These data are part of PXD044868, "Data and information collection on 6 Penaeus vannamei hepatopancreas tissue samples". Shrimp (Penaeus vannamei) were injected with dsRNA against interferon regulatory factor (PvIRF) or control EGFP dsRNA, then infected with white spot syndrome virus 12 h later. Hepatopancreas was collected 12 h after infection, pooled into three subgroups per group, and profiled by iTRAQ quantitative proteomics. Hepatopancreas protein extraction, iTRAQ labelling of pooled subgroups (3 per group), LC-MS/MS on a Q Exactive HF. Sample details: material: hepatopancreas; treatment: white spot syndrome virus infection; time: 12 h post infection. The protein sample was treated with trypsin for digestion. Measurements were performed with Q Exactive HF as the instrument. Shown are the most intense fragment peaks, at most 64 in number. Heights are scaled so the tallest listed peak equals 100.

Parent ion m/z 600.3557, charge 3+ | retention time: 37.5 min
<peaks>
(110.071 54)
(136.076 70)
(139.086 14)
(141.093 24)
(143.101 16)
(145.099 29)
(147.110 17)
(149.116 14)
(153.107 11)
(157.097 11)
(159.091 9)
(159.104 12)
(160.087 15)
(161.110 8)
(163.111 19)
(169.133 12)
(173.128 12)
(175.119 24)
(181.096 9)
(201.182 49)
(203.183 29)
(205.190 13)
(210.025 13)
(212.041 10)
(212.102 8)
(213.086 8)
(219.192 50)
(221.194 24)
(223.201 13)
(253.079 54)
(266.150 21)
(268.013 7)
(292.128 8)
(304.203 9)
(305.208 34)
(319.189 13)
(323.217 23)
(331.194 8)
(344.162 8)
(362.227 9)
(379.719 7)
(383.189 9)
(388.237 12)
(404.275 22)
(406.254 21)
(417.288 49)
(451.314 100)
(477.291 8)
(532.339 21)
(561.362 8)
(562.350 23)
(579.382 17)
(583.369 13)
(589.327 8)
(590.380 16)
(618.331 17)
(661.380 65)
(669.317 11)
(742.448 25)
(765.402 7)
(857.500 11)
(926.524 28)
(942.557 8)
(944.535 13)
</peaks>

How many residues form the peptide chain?
It has 10 residues.

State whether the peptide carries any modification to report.
Reportable modification: yes; an iTRAQ 8-plex tag on the N-terminus and an iTRAQ 8-plex tag on K10.

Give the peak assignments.
451.314,y1
136.076,imm. Y
661.380,b3
926.524,b6-H2O
742.448,y3
562.350,y2-NH3
532.339,b2
579.382,y2
944.535,b6
857.500,b5
561.362,y2-H2O
942.557,y5

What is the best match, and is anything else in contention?
(+304.21)-LNEPVSIYQK(+304.21)
Est. probability: 99%

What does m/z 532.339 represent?
The peak at m/z 532.339 comes from b2, that is, the first 2 residues (LN), charge 1+.

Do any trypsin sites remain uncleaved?
No site was missed.

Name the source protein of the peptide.
Putative G-protein coupled receptor Mth2-like isoform X1 (C7M84_014971, A0A3R7MPS9), residues 57 to 66.